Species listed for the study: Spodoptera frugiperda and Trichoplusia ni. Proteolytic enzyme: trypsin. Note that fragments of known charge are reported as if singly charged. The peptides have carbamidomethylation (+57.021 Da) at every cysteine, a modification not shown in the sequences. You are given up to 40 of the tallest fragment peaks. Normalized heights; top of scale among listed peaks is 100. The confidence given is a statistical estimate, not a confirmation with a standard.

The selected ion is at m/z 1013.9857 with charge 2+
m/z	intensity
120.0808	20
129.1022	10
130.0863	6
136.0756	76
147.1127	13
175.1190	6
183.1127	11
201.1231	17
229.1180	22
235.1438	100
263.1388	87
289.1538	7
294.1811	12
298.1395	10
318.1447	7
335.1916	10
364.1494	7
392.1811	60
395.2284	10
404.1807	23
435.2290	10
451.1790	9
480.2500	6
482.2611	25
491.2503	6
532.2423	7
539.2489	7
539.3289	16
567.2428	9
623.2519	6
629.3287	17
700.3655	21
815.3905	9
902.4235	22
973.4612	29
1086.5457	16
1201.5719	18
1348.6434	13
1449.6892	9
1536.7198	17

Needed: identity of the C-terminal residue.
Lysine (K)

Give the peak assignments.
y1 147.1127
y2 294.1811
y3 395.2284
y4 482.2611
y5 629.3287
y6 700.3655
y7 815.3905
y8 902.4235
y9 973.4612
y10 1086.5457
y11 1201.5719
y12 1348.6434
y13 1449.6892
y14 1536.7198
b2 263.1388
b3 392.1811
b4 491.2503
y1-H2O 129.1022
y1-NH3 130.0863
a2 235.1438
int(VE-CO) 201.1231
int(VE) 229.1180
int(TFD) 364.1494
int(STFD) 451.1790
immonium F 120.0808
immonium Y 136.0756

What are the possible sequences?
YVEVSTFDIASDAFSTFK
Match probability: 0.99
Competing matches: none

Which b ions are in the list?
b2, b3 and b4.